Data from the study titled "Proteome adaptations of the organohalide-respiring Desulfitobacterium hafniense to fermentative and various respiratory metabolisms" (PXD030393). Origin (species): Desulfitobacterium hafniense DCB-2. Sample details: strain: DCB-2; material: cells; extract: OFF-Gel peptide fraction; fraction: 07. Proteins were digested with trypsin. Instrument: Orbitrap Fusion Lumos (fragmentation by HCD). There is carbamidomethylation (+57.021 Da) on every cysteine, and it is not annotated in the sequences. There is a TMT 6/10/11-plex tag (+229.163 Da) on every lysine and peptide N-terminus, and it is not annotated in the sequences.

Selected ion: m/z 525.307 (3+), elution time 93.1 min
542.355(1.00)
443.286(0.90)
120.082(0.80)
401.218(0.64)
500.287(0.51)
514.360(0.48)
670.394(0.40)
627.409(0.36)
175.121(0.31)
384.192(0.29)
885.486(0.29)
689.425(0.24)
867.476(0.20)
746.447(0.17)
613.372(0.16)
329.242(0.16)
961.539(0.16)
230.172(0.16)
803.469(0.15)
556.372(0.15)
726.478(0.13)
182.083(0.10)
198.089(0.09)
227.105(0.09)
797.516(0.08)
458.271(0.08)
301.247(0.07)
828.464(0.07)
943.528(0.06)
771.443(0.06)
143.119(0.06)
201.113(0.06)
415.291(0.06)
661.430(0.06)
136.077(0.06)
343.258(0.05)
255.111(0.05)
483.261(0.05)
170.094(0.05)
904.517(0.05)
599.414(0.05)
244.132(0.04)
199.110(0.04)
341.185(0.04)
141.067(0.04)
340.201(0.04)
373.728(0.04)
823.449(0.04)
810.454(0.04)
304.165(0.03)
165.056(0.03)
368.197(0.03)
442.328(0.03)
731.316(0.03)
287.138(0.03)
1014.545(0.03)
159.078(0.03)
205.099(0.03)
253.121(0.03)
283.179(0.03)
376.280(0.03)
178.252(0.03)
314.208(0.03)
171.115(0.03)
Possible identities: {"VNVFGGTGIVPER": "99%"}
Mods: only the fixed ones
Theoretical neutral mass: 1572.8827 Da
Intensity explained: 82%
Cleavages seen: 12 of 12
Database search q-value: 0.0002
Protein match: Ig domain protein group 2 domain protein (Dhaf_1849, B8FQK0)
Protein's organism: Desulfitobacterium hafniense
Residues whose order the peaks leave open: none
Interpreted peaks:
* 120.082 = F immonium
* 141.067 = internal-GT-H2O
* 143.119 = internal-GI-CO
* 159.078 = internal-GT
* 171.115 = internal-GI
* 175.121 = y1
* 199.110 = internal-PE-CO
* 201.113 = y3^2
* 205.099 = internal-FG
* 227.105 = internal-PE
* 230.172 = tag ion
* 287.138 = y2-NH3
* 301.247 = a1
* 304.165 = y2
* 329.242 = b1
* 384.192 = y3-NH3
* 401.218 = y3
* 415.291 = a2
* 443.286 = b2
* 483.261 = y4-NH3
* 500.287 = y4
* 514.360 = a3
* 542.355 = b3
* 613.372 = y5
* 661.430 = a4
* 670.394 = y6
* 689.425 = b4
* 746.447 = b5
* 771.443 = y7
* 803.469 = b6
* 810.454 = y8-H2O
* 828.464 = y8
* 867.476 = y9-H2O
* 885.486 = y9
* 904.517 = b7
* 943.528 = b8-H2O
* 961.539 = b8
* 1014.545 = y10-H2O